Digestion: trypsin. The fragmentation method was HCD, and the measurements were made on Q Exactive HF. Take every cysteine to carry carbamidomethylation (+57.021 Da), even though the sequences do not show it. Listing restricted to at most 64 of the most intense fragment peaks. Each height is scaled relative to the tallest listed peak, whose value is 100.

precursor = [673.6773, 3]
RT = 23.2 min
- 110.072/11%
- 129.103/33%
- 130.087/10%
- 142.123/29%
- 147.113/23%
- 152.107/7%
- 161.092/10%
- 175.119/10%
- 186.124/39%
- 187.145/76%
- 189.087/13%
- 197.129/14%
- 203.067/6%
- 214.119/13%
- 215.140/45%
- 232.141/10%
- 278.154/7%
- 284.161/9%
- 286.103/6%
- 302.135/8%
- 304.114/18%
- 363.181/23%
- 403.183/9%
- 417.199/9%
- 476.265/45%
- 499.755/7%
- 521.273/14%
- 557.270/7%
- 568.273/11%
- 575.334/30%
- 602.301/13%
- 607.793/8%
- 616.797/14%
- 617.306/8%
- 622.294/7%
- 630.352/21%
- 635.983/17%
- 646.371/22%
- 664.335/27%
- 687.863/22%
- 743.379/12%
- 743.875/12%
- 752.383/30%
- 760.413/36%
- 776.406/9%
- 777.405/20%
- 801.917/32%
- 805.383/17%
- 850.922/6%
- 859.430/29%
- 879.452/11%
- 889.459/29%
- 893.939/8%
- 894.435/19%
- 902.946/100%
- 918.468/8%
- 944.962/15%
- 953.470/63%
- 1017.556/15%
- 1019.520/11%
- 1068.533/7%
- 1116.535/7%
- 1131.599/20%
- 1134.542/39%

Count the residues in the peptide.
Length: 18 residues.

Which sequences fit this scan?
ITSDVEDKNKENAVIMGR
ID confidence: 0.99
Other candidates: n/a

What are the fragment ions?
161.092: internal-TS-CO, 175.119: y1, 187.145: a2, 189.087: internal-TS, 197.129: b2-H2O, 203.067: internal-SD, 215.140: b2, 232.141: y2, 284.161: b3-H2O, 286.103: internal-TSD-H2O, 302.135: internal-SDV, 304.114: internal-TSD, 363.181: y3, 403.183: internal-TSDV, 417.199: b4, 476.265: y4, 557.270: b10-NH3++, 575.334: y5, 602.301: y16+++, 630.352: y11++, 635.983: y17+++, 646.371: y6, 687.863: y12++, 743.875: y13-NH3++, 752.383: y13++, 760.413: y7, 801.917: y14++, 850.922: y15-NH3++, 859.430: y15++, 889.459: y8, 893.939: y16-H2O++, 902.946: y16++, 944.962: y17-NH3++, 953.470: y17++, 1017.556: y9, 1131.599: y10